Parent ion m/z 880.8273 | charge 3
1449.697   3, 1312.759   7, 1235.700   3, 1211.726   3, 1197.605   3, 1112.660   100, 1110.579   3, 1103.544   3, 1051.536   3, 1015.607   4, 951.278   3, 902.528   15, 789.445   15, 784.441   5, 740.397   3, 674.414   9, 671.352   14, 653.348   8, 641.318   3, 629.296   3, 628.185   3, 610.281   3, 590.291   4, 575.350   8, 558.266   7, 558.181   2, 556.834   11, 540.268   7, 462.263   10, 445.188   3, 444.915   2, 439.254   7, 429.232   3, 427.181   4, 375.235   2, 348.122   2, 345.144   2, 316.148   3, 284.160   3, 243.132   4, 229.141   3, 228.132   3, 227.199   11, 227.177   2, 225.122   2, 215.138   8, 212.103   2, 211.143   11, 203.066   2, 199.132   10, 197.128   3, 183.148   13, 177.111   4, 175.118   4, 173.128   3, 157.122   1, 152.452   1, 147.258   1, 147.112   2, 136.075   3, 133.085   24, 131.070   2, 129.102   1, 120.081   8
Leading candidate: ELSDLLIENTSLTVPILDVLSSLR, 0.99
Molecular formula: C117H202N28O40 | Monoisotopic mass: 2639.4633 Da | Mass error: -1.2 ppm | Bond coverage: 16 of 23 | Species: Homo sapiens | Precursor neutral mass: 2639.460 Da
Ion assignments:
* 175.118 = y1
* 183.148 = int(PI-CO)
* 197.128 = int(VP)
* 203.066 = int(SD)
* 211.143 = int(PI)
* 215.138 = a2
* 225.122 = b2-H2O
* 243.132 = b2
* 316.148 = int(LSD)
* 375.235 = y3
* 427.181 = b4-H2O
* 429.232 = int(LSDL)
* 439.254 = int(PILD)
* 445.188 = b4
* 462.263 = y4
* 540.268 = b5-H2O
* 556.834 = y10^2
* 558.266 = b5
* 575.350 = y5
* 653.348 = b6-H2O
* 671.352 = b6
* 674.414 = y6
* 784.441 = b7
* 789.445 = y7
* 902.528 = y8
* 1015.607 = y9
* 1112.660 = y10
* 1197.605 = b11-H2O
* 1211.726 = y11
* 1312.759 = y12

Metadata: The sample derives from Homo sapiens. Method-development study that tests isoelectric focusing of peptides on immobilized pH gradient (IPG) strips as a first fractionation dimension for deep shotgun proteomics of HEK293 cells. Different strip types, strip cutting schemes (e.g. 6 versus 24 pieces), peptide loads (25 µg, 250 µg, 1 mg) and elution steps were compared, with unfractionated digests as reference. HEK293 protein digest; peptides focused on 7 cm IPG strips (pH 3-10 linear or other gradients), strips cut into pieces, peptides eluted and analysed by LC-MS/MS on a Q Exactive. The sample: run type: fraction series; strain: HEK293; material: cells; dose: 1 mg peptide; fraction: 02. The peptides come from proteins digested with trypsin. Fragmentation type: HCD.